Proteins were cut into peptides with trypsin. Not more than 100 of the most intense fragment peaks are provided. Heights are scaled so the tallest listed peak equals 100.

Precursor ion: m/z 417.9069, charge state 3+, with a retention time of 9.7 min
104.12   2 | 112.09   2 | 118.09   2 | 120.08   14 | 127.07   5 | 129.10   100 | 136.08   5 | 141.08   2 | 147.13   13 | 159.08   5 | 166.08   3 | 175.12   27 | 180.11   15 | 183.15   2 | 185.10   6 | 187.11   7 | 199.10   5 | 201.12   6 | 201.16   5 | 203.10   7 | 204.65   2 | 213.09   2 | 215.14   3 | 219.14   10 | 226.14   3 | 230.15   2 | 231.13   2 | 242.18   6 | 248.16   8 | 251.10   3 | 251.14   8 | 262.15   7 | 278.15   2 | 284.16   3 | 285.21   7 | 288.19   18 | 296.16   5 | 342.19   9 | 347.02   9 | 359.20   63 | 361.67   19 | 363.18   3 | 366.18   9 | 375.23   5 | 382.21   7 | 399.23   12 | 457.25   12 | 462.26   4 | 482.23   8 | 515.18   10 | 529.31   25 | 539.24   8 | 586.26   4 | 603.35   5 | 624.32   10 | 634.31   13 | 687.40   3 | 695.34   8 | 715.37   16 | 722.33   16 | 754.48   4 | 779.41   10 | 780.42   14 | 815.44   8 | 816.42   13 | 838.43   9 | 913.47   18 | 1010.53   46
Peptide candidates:
- LKPPTGEGLPSR (prob. 99%)
Modified residues: none
Chemical formula: C55H94N16O17
Calculated mass: 1250.6983 Da
Precursor error: +0.5 ppm
Explained intensity: 39%
Backbone bonds with an ion: 9 of 11
Order taken from the database: L1-K2, G6-E7
Ion assignments:
| m/z | ion |
|---|---|
| 175.12 | y1 |
| 180.11 | y3^2 |
| 242.18 | b2 |
| 262.15 | y2 |
| 278.15 | int(PPT-18) |
| 296.16 | int(PPT) |
| 359.20 | y3 |
| 457.25 | y9^2 |
| 482.23 | int(PPTGE) |
| 529.31 | y5 |
| 539.24 | int(PPTGEG) |
| 715.37 | y7 |
| 780.42 | b8 |
| 816.42 | y8 |
| 913.47 | y9 |
| 1010.53 | y10 |